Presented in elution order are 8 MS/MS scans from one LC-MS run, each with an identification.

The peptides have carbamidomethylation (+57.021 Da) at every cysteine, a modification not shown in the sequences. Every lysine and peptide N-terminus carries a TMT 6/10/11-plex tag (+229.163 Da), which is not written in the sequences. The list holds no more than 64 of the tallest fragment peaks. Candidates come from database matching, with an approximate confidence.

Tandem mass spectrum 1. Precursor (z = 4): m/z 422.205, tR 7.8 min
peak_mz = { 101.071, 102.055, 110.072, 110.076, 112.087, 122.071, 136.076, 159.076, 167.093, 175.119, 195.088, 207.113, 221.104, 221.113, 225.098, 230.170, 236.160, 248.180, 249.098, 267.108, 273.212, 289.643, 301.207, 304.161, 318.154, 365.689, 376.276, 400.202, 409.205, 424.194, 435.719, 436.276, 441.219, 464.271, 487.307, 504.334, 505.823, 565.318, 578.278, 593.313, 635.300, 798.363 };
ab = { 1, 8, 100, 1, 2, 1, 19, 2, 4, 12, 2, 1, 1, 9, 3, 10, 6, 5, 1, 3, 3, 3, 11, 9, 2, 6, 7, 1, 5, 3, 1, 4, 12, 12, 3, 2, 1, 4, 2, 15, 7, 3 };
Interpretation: AYEHSAYGHHER, secure
Peak annotations: {"imm. E": 102.055, "imm. H": 110.072, "imm. R-NH3": 112.087, "imm. Y": 136.076, "internal-SA": 159.076, "internal-GH-CO": 167.093, "y_1": 175.119, "internal-GH": 195.088, "y_3++": 221.113, "internal-HS": 225.098, "tag ion": 230.170, "internal-EH-H2O": 249.098, "internal-EH": 267.108, "a_1": 273.212, "y_4++": 289.643, "b_1": 301.207, "y_2": 304.161, "y_5++": 318.154, "b_4++": 365.689, "b_5-H2O++": 400.202, "b_5++": 409.205, "y_3-NH3": 424.194, "b_6-H2O++": 435.719, "a_2": 436.276, "y_3": 441.219, "b_2": 464.271, "a_3": 565.318, "y_4": 578.278, "b_3": 593.313, "y_5": 635.300, "y_6": 798.363}

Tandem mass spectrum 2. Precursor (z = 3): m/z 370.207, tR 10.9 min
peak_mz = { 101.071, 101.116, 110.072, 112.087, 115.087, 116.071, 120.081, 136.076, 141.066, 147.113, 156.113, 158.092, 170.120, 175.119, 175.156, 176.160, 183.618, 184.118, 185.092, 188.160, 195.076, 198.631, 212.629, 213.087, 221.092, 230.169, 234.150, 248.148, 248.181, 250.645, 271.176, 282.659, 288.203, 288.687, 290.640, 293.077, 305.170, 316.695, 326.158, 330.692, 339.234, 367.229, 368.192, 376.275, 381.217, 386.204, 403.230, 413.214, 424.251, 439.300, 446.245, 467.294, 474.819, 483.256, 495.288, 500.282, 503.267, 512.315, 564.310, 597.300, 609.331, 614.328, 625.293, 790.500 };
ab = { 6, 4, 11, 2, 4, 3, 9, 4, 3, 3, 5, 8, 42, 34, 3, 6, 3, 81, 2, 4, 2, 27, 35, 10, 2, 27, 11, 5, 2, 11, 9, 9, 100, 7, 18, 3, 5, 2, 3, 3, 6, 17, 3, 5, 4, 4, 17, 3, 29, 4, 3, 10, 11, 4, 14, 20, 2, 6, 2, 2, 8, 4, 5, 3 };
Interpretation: HGANPDLR, secure
Peak annotations: {"imm. H": 110.072, "imm. R-NH3": 112.087, "y_1-NH3": 158.092, "y_1": 175.119, "b_1++": 184.118, "internal-PD-CO": 185.092, "b_2++": 212.629, "internal-PD": 213.087, "tag ion": 230.169, "b_3++": 248.148, "y_4++": 250.645, "y_2-NH3": 271.176, "y_2": 288.203, "b_4++": 305.170, "a_1": 339.234, "b_1": 367.229, "y_3-NH3": 386.204, "y_3": 403.230, "b_2": 424.251, "a_3": 467.294, "y_4-NH3": 483.256, "b_3": 495.288, "y_4": 500.282, "y_5-NH3": 597.300, "b_4": 609.331, "y_5": 614.328}

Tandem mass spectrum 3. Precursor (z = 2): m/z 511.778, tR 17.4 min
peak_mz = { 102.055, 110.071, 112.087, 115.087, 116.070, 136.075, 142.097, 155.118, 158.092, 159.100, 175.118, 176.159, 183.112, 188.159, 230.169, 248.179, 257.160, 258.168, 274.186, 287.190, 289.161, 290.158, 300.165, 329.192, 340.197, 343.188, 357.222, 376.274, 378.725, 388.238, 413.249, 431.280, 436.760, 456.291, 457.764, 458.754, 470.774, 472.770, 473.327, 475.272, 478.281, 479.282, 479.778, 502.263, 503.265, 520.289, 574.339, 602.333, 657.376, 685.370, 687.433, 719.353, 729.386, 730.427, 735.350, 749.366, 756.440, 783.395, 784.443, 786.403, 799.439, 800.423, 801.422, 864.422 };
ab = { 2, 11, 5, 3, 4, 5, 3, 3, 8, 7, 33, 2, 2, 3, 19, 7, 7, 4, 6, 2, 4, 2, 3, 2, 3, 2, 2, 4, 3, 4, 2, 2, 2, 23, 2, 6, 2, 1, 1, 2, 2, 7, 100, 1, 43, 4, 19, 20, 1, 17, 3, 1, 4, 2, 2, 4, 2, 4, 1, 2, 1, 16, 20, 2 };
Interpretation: GTDVM(ox)VR, secure
Peak annotations: {"imm. R-NH3": 112.087, "y_1-NH3": 158.092, "y_1": 175.118, "tag ion": 230.169, "y_2-NH3": 257.160, "y_2": 274.186, "b_1": 287.190, "y_3-CH4SO": 357.222, "b_2": 388.238, "y_4-CH4SO": 456.291, "a_3": 475.272, "precursor-CH4SO++": 479.778, "b_3": 503.265, "y_4": 520.289, "a_4": 574.339, "b_4": 602.333, "b_5-CH4SO": 685.370, "b_5": 749.366, "b_6-CH4SO": 784.443}

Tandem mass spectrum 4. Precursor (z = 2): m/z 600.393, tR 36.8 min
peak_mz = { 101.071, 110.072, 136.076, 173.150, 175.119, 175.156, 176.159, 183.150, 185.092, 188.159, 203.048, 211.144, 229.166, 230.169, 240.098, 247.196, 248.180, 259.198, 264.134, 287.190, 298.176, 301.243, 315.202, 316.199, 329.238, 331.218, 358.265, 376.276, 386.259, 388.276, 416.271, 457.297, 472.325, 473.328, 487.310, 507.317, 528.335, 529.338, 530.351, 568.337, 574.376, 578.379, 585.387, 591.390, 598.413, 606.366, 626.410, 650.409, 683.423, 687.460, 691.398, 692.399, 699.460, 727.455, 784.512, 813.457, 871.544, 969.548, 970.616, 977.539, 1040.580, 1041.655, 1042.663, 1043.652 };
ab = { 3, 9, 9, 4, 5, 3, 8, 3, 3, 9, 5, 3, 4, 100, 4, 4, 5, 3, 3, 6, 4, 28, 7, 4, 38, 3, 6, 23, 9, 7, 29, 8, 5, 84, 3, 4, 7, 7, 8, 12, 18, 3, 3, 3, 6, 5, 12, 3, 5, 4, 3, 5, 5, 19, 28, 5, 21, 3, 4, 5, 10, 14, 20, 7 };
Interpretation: VSPLTPK, secure
Peak annotations: {"internal-PL-CO": 183.150, "internal-SP": 185.092, "internal-PL": 211.144, "tag ion": 230.169, "internal-SPL": 298.176, "a_1": 301.243, "b_1": 329.238, "y_1-H2O": 358.265, "y_1": 376.276, "a_2": 388.276, "b_2": 416.271, "y_2": 473.328, "y_3": 574.376, "precursor-H2O++": 591.390, "a_4": 598.413, "b_4": 626.410, "y_4": 687.460, "a_5": 699.460, "b_5": 727.455, "y_5": 784.512, "y_6": 871.544}

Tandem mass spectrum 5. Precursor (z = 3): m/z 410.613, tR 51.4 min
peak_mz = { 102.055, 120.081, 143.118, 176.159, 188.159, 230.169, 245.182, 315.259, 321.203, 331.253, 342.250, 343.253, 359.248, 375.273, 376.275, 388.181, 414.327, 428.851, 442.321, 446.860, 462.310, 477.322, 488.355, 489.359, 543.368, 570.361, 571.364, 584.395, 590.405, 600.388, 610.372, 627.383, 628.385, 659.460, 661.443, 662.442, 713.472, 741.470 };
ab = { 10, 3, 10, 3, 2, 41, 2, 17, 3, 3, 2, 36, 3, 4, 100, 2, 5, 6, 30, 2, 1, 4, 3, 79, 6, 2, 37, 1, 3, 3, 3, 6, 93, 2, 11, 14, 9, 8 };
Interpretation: IVEGILK, secure
Peak annotations: {"imm. E": 102.055, "tag ion": 230.169, "y_2++": 245.182, "a_1": 315.259, "b_1": 343.253, "y_1-NH3": 359.248, "y_1": 376.275, "a_2": 414.327, "b_2": 442.321, "y_2": 489.359, "a_3": 543.368, "b_3": 571.364, "a_4": 600.388, "b_4-H2O": 610.372, "b_4": 628.385, "y_4": 659.460, "a_5": 713.472, "b_5": 741.470}

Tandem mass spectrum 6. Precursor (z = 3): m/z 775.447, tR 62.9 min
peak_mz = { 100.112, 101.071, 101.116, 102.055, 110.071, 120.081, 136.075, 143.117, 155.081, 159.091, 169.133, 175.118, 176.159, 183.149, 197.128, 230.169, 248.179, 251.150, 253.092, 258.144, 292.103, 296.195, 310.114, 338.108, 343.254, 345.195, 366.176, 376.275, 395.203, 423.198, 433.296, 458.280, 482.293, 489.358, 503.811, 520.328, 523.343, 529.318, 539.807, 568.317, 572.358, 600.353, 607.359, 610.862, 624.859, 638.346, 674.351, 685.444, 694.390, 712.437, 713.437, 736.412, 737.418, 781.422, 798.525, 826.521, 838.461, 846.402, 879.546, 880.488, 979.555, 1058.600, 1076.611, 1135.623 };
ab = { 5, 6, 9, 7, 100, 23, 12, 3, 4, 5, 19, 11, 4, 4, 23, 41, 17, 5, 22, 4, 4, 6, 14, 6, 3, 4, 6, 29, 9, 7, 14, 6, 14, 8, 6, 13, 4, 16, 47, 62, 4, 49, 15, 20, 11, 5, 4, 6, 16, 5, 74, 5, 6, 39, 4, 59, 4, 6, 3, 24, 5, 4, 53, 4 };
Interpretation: DLAALLHDGIPVVSSSSGK, secure
Peak annotations: {"imm. H": 110.071, "internal-PV-CO": 169.133, "internal-PV": 197.128, "tag ion": 230.169, "internal-LH": 251.150, "internal-HD": 253.092, "internal-PVV": 296.195, "internal-HDG": 310.114, "b_1": 345.195, "internal-LHD": 366.176, "y_1": 376.275, "internal-LHDG": 423.198, "y_2": 433.296, "b_2": 458.280, "b_7++": 482.293, "y_3": 520.328, "b_3": 529.318, "b_8++": 539.807, "b_9++": 568.317, "a_4": 572.358, "b_4": 600.353, "y_4": 607.359, "b_10++": 624.859, "a_5": 685.444, "y_5": 694.390, "b_5": 713.437, "y_6": 781.422, "a_6": 798.525, "b_6": 826.521, "y_7": 880.488, "y_8": 979.555, "y_9-H2O": 1058.600, "y_9": 1076.611, "b_9": 1135.623}

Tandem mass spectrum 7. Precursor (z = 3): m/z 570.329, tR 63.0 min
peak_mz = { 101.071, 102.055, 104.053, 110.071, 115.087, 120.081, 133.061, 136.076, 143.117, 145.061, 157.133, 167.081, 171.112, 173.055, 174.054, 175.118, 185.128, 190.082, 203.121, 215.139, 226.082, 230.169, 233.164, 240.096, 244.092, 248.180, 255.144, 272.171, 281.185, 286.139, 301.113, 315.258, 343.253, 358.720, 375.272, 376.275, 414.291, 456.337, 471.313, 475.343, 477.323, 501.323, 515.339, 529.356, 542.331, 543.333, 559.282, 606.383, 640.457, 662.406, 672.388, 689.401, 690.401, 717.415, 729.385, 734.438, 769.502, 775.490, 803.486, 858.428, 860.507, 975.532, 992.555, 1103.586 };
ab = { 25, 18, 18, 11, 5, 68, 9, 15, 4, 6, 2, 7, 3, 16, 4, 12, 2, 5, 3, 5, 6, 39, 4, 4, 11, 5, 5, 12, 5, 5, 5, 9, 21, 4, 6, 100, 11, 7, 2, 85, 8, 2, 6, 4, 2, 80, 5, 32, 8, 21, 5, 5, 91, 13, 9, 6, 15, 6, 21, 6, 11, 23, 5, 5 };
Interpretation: LAEFLGDQMVK, secure
Peak annotations: {"imm. Q": 101.071, "imm. E": 102.055, "imm. M": 104.053, "imm. F": 120.081, "internal-LG-CO": 143.117, "internal-GD-CO": 145.061, "internal-LG": 171.112, "internal-GD": 173.055, "tag ion": 230.169, "internal-DQ": 244.092, "internal-LGD": 286.139, "internal-GDQ": 301.113, "a_1": 315.258, "b_1": 343.253, "y_1": 376.275, "b_2": 414.291, "y_2": 475.343, "a_3": 515.339, "b_3": 543.333, "y_3": 606.383, "a_4": 662.406, "b_4-H2O": 672.388, "b_4": 690.401, "y_4-NH3": 717.415, "y_4": 734.438, "a_5": 775.490, "b_5": 803.486, "b_6": 860.507, "b_7": 975.532, "b_8": 1103.586}

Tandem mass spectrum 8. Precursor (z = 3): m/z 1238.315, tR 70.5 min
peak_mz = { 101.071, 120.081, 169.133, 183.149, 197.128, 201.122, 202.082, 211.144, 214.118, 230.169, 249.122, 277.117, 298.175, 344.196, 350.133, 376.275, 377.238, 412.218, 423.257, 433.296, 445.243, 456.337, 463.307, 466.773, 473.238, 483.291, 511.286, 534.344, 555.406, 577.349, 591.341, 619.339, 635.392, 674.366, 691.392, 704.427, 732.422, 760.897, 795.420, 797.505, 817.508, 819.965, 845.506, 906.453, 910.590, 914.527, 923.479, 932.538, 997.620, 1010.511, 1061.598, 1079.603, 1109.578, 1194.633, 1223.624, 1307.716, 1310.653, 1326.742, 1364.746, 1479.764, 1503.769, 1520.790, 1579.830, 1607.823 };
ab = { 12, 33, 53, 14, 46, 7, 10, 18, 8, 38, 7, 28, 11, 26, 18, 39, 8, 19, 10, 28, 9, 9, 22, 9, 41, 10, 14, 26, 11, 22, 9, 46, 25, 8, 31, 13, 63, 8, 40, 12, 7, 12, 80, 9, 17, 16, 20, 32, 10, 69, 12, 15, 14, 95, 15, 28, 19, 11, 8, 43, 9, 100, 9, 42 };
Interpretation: FGGQLLSFDIGDQPVFEIPLSNVSQCTTGK, secure
Peak annotations: {"imm. Q": 101.071, "imm. F": 120.081, "internal-PV-CO": 169.133, "internal-IP-CO": 183.149, "internal-PV": 197.128, "internal-LS": 201.122, "internal-SN": 202.082, "internal-IP": 211.144, "internal-NV": 214.118, "tag ion": 230.169, "internal-FE-CO": 249.122, "internal-FE": 277.117, "internal-PLS": 298.175, "internal-PVF": 344.196, "internal-SFD": 350.133, "y_1": 376.275, "b_1": 377.238, "internal-PLSN": 412.218, "y_2": 433.296, "internal-PVFE": 473.238, "internal-PLSNV": 511.286, "y_3": 534.344, "a_4": 591.341, "b_4": 619.339, "y_4": 635.392, "a_5": 704.427, "b_5": 732.422, "y_12++": 760.897, "y_5": 795.420, "a_6": 817.508, "b_6": 845.506, "y_6-NH3": 906.453, "b_7-H2O": 914.527, "y_6": 923.479, "b_7": 932.538, "y_7": 1010.511, "b_8-H2O": 1061.598, "b_8": 1079.603, "y_8": 1109.578, "b_9": 1194.633, "y_9": 1223.624, "b_10": 1307.716, "y_10": 1310.653, "b_11": 1364.746, "b_12": 1479.764, "y_12-NH3": 1503.769, "y_12": 1520.790, "a_13": 1579.830, "b_13": 1607.823}

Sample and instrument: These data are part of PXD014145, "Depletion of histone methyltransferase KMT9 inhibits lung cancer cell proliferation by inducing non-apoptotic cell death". The sample derives from Homo sapiens. Sample conditions: strain: A549; material: cells; time: 3 days after transfection; medium: DMEM with 10% fetal calf serum; mixed conditions: siControl and siKMT9alpha knock-down, 4 replicates each. Proteins were proteolysed with trypsin. Fragmentation by HCD; spectra measured on Q Exactive.